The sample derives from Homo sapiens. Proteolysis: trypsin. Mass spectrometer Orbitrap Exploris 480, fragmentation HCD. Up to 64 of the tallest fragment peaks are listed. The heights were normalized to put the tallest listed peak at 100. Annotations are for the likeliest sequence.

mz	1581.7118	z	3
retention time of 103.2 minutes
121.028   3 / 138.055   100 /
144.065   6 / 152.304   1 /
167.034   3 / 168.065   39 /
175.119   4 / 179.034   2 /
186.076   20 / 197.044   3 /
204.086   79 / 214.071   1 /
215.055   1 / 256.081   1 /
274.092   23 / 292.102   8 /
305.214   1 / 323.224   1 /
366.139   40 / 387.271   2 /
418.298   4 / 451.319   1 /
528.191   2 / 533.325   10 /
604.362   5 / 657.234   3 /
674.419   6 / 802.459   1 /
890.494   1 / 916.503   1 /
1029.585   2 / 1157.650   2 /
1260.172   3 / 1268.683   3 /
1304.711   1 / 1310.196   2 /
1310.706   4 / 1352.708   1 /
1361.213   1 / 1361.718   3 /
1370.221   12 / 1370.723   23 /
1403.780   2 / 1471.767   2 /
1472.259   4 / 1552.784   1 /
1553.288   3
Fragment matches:
mz,ion
175.119,y1 +R
387.271,y3 +LV
674.419,y6 +STV
890.494,y8 +TD
418.298,b1 +[TMTpro]-L
533.325,b2 +D
604.362,b3 +A
802.459,b5 +PT
916.503,b6 +N
1029.585,b7 +L
1157.650,b8 +Q
1304.711,b9 +F
1403.780,b10 +V
1361.718,y12-H2O
138.055,oxonium HexNAc fragment
144.065,oxonium HexNAc fragment
168.065,oxonium HexNAc-2H2O
186.076,oxonium HexNAc-H2O
204.086,oxonium HexNAc
274.092,oxonium NeuAc-H2O
292.102,oxonium NeuAc
366.139,oxonium HexHexNAc
528.191,oxonium Hex2HexNAc
657.234,oxonium HexHexNAcNeuAc
1268.683,Y0 2+
1370.221,Y1 2+
1471.767,Y2 2+
1552.784,Y3 2+
305.214,intact tag
1370.723,Y1 2+ isotope
1472.259,Y2 2+ isotope
1553.288,Y3 2+ isotope
Rank 1: [TMTpro]-LDAPTNLQFVN[Glycan:HexNAc4Hex5NeuAc2]ETDSTVLVR isolated at M+2 (probable)
Bonds covered: 13 of 19; Protein match: Fibronectin (FN1, P02751); Location: 997-1016; Taxon: Homo sapiens; Neutral mass: 4742.114 Da (M+2 peak)